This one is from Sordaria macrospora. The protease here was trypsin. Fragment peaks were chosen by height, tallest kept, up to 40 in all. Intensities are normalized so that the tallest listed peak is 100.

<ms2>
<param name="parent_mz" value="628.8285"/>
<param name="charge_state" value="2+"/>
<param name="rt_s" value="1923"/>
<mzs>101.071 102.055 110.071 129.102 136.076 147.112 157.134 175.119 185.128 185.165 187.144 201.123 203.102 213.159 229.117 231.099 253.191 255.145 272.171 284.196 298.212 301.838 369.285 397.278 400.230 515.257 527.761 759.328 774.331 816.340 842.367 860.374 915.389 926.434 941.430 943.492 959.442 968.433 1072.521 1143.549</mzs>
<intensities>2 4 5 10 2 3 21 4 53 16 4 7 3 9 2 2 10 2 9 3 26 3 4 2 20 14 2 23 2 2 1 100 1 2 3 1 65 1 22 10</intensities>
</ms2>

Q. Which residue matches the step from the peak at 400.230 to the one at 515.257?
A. The observed gap, 115.027, agrees with the residue mass of aspartate (D), 115.027.

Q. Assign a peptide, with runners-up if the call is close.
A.
1. IAIVTEDDQPR (secure)

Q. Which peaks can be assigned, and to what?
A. 101.071 [Imm-Q], 102.055 [Imm-E], 157.134 [a2], 175.119 [y1], 185.128 [b2], 185.165 [int IV-CO], 201.123 [int VT], 203.102 [int TE-CO], 213.159 [int IV], 231.099 [int TE], 255.145 [y2-NH3], 272.171 [y2], 284.196 [int AIV], 298.212 [b3], 369.285 [a4], 397.278 [b4], 400.230 [y3], 515.257 [y4], 527.761 [y9-H2O++], 759.328 [y6], 842.367 [y7-H2O], 860.374 [y7], 941.430 [y8-H2O], 959.442 [y8], 1072.521 [y9]

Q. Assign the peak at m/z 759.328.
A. m/z: 759.328 | Ion: y6 | Description: the last 6 residues (EDDQPR), charge 1+

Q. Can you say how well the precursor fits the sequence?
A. Using the theoretical m/z of 628.8277, one obtains an error of +1.3 ppm.